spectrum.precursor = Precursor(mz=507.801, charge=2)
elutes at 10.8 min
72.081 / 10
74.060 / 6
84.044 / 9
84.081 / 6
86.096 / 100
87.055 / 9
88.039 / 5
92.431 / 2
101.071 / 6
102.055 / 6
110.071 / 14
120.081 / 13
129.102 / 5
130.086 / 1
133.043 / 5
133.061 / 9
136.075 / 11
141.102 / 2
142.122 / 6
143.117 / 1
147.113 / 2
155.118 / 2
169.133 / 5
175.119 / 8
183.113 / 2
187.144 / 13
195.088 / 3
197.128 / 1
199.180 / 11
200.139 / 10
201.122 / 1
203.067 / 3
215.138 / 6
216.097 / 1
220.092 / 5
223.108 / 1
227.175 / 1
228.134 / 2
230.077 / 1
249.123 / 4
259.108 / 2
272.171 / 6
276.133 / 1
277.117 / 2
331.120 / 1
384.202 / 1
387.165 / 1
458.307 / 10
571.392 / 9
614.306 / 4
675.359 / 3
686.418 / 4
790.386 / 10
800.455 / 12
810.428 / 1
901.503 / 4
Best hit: ITNDIGLIR
Confidence in the match: confident, 99%
Alternatives: nothing close
Bond coverage: 7 of 8
Peak assignments:
mz,ion
74.060,immonium T
86.096,immonium L/I
87.055,immonium N
88.039,immonium D
175.119,y1
187.144,a2
197.128,b2-H2O
199.180,int LI-CO
215.138,b2
216.097,int TN
227.175,int LI
230.077,int ND
458.307,y4
571.392,y5
614.306,b6
686.418,y6
800.455,y7
901.503,y8

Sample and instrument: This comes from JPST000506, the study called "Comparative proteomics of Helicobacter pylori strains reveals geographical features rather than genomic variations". Bacterial cell lysates digested with trypsin, with phosphopeptide analysis; LC-MS/MS on Q Exactive and TripleTOF 5600 instruments. Experimental condition: organism: Helicobacter pylori. The proteins underwent trypsin digestion.